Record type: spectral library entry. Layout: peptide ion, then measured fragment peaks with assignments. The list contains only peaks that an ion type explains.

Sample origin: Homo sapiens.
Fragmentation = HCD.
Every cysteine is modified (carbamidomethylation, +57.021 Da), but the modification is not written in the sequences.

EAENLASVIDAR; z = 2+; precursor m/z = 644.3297
[102.055, 21%] = a(1)
[173.092, 16%] = a(2)
[175.119, 19%] = y(1)
[183.076, 18%] = b(2)-H2O
[201.087, 18%] = b(2)
[226.082, 9%] = int(EN-H2O)
[228.134, 7%] = int(NL)
[244.093, 19%] = int(EN)
[246.156, 56%] = y(2)
[312.120, 10%] = b(3)-H2O
[361.183, 12%] = y(3)
[426.161, 17%] = b(4)-H2O
[427.147, 6%] = b(4)-NH3
[474.267, 18%] = y(4)
[539.245, 18%] = b(5)-H2O
[557.253, 7%] = b(5)
[573.336, 16%] = y(5)
[660.367, 65%] = y(6)
[731.404, 100%] = y(7)
[844.489, 21%] = y(8)
[958.532, 21%] = y(9)
[1087.573, 8%] = y(10)
How sure: 0.99

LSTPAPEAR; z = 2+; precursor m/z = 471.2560
[141.102, 9%] = int(PA-CO)
[169.097, 12%] = int(PA)
[171.112, 2%] = int(TP-CO)
[173.128, 12%] = a(2)
[175.119, 5%] = y(1)
[181.097, 6%] = int(TP-H2O)
[183.112, 12%] = b(2)-H2O
[199.107, 6%] = int(TP)
[201.123, 10%] = b(2)
[227.101, 2%] = int(PE)
[236.628, 10%] = y(4)^2
[246.155, 22%] = y(2)
[284.160, 22%] = b(3)-H2O
[320.674, 33%] = y(6)^2
[362.192, 35%] = y(7)-H2O^2
[371.197, 9%] = y(7)^2
[455.221, 5%] = y(4)-NH3
[543.288, 22%] = y(5)
[640.341, 100%] = y(6)
[741.387, 10%] = y(7)
[828.422, 13%] = y(8)
How sure: 0.99

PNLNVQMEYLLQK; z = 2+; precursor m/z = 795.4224
[129.103, 10%] = y(1)-H2O
[136.076, 10%] = imm Y
[147.113, 13%] = y(1)
[184.108, 7%] = a(2)
[212.104, 100%] = b(2)
[242.150, 8%] = int(LQ)
[257.162, 10%] = y(2)-H2O
[258.145, 24%] = y(2)-NH3
[275.172, 25%] = y(2)
[325.187, 46%] = b(3)
[388.257, 32%] = y(3)
[422.204, 36%] = b(4)-NH3
[439.231, 54%] = b(4)
[501.342, 28%] = y(4)
[510.303, 22%] = a(5)
[521.269, 25%] = b(5)-NH3
[538.300, 37%] = b(5)
[649.335, 9%] = b(6)-NH3
[664.401, 31%] = y(5)
[786.914, 7%] = precursor-NH3^2
[793.445, 24%] = y(6)
[924.495, 33%] = y(7)
[1035.521, 29%] = y(8)-NH3
[1052.551, 51%] = y(8)
[1089.508, 7%] = b(9)
[1151.608, 22%] = y(9)
[1265.659, 38%] = y(10)
[1378.745, 13%] = y(11)
How sure: 0.99

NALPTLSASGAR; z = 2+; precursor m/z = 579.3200
[158.094, 10%] = a(2)
[171.115, 2%] = int(PT-CO)
[175.121, 3%] = y(1)
[186.089, 18%] = b(2)
[199.110, 2%] = int(PT)
[215.141, 2%] = int(TL)
[271.179, 2%] = a(3)
[281.163, 5%] = b(3)-H2O
[282.147, 6%] = b(3)-NH3
[299.174, 24%] = b(3)
[390.213, 2%] = y(4)
[430.240, 11%] = y(9)^2
[461.253, 3%] = y(5)
[486.782, 2%] = y(10)^2
[548.284, 8%] = y(6)
[661.371, 7%] = y(7)
[762.417, 7%] = y(8)
[841.463, 5%] = y(9)-H2O
[842.452, 4%] = y(9)-NH3
[859.471, 100%] = y(9)
[972.555, 4%] = y(10)
How sure: 0.99

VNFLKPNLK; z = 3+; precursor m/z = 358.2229
[84.081, 45%] = imm K-NH3
[86.097, 100%] = imm L/I
[120.081, 59%] = imm F
[129.102, 93%] = y(1)-H2O
[130.087, 20%] = y(1)-NH3
[147.113, 43%] = y(1)
[197.093, 11%] = b(2)-NH3
[214.119, 27%] = b(2)
[242.186, 11%] = y(2)-H2O
[260.197, 48%] = y(2)
[300.198, 10%] = y(5)^2
[325.188, 12%] = int(PNL)
[375.202, 11%] = int(NFL)
[430.274, 40%] = y(7)^2
[471.293, 97%] = y(4)
[478.782, 55%] = y(8)-NH3^2
[487.296, 47%] = y(8)^2
[599.388, 48%] = y(5)
[712.469, 36%] = y(6)
How sure: 0.99

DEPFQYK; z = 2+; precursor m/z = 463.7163
[120.081, 5%] = imm F
[129.102, 8%] = y(1)-H2O
[130.086, 4%] = y(1)-NH3
[136.075, 4%] = imm Y
[147.112, 6%] = y(1)
[217.081, 83%] = a(2)
[217.133, 11%] = int(PF-CO)
[245.076, 22%] = b(2)
[245.128, 13%] = int(PF)
[264.135, 2%] = int(QY-CO)
[276.134, 7%] = int(FQ)
[292.129, 3%] = int(QY)
[310.175, 16%] = y(2)
[341.681, 74%] = y(5)^2
[373.186, 38%] = int(PFQ)
[420.223, 10%] = y(3)-H2O
[421.207, 15%] = y(3)-NH3
[438.233, 13%] = y(3)
[536.249, 9%] = int(PFQY)
[585.302, 38%] = y(4)
[682.354, 100%] = y(5)
How sure: 0.99